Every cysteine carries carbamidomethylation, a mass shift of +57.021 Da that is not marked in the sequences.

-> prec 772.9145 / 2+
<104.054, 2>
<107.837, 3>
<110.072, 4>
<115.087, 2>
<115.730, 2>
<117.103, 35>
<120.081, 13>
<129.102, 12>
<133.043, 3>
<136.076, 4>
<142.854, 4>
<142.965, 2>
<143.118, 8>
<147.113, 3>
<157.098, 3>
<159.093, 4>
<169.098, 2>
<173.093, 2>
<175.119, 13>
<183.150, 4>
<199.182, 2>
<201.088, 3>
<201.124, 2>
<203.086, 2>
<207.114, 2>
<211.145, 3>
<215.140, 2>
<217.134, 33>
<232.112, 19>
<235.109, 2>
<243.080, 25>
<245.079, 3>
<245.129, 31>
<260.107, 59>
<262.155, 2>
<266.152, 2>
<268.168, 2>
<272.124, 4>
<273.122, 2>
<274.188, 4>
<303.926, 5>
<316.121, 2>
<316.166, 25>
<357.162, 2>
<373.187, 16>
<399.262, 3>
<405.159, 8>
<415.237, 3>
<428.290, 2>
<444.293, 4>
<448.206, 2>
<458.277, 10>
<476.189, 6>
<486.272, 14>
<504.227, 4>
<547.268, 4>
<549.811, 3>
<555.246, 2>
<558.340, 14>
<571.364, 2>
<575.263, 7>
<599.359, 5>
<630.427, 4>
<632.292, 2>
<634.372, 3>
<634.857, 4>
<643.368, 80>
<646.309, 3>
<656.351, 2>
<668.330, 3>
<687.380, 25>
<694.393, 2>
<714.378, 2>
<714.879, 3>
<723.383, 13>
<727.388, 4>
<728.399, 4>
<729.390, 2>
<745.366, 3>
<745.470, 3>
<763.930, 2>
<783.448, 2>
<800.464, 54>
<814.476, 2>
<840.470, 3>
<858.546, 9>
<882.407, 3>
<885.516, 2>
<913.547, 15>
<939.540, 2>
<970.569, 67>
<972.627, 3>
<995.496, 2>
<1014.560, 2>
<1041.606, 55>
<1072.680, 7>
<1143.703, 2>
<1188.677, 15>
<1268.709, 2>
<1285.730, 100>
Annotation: 175.119 y_1, 274.188 y_2, 444.293 y_4, 558.340 y_5, 687.380 y_6, 800.464 y_7, 913.547 y_8, 970.569 y_9, 1041.606 y_10, 1188.677 y_11, 1285.730 y_12, 643.368 y_12(2+), 723.383 y_13(2+), 260.107 b_2, 357.162 b_3, 504.227 b_4, 575.263 b_5, 632.292 b_6, 745.366 b_7, 1268.709 y_12-17, 634.857 y_12-17(2+), 714.378 y_13-18(2+), 232.112 a_2, 547.268 a_5, 217.134 int(PF-28), 245.129 int(PF), 316.166 int(PFA), 373.187 int(PFAG), 405.159 int(CPF), 486.272 int(PFAGI), 599.359 int(PFAGIL), 120.081 Imm-F, 133.043 Imm-C(cam), 714.879 y_13-18(2+) iso1
Hits: {"VCPFAGILENGIVR": "secure, 99%"}
Monoisotopic mass: 1543.8181 Da | Matched intensity: 73% | Cleavages seen: 12 of 13 | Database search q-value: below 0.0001
Looks chimeric with: GVDEATIIDILTKR, charge 2, m/z 772.44; its peaks: 157.098 b_2, 272.124 b_3, 630.427 y_5, 858.546 y_7, 1072.680 y_9

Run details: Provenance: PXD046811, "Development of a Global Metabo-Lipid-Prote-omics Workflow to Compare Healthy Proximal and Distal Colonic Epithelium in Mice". In terms of species, the sample is from Mus musculus. Experimental condition: genotype: wild type; health: healthy. Peptides were produced with trypsin as the protease. Instrument: Q Exactive HF-X; fragmentation: HCD.